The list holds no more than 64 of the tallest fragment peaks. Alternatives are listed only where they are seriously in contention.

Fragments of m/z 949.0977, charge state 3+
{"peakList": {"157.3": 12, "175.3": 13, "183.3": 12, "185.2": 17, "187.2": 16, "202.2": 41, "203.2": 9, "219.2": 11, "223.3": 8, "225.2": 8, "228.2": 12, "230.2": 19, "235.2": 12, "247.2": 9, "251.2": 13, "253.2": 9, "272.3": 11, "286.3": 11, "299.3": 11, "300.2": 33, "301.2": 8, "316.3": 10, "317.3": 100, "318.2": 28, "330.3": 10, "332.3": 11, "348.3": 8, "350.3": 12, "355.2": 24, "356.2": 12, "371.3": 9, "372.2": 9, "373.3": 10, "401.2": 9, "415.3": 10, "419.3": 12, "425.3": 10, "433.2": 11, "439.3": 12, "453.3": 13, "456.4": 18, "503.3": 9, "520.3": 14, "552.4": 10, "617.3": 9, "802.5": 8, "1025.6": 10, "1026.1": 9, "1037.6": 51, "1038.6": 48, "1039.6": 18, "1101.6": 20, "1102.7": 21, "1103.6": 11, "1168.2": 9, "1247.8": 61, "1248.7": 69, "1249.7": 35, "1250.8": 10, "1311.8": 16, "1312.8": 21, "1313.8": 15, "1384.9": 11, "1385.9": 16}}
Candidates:
#1 SNDMGEVSYVSLDHPIPTGYYPTM[Oxidation]R - fair, 75%
Annotation:
  157.3 y1-H2O
  175.3 y1
  202.2 b2
  299.3 b3-H2O
  300.2 b3-NH3
  317.3 b3
  520.3 y4
  617.3 b6-NH3
  802.5 b8-H2O
  1101.6 y9
  1311.8 y11

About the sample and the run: Organism of origin: Apis mellifera. Experimental condition: material: hemocytes; extract: cell-surface tryptic shaving peptides. The enzyme used for digestion was trypsin. The mass spectrometer used was Orbitrap Exploris 240, with HCD as the fragmentation method. Fragments were measured at unit resolution, so match them within 0.5 m/z.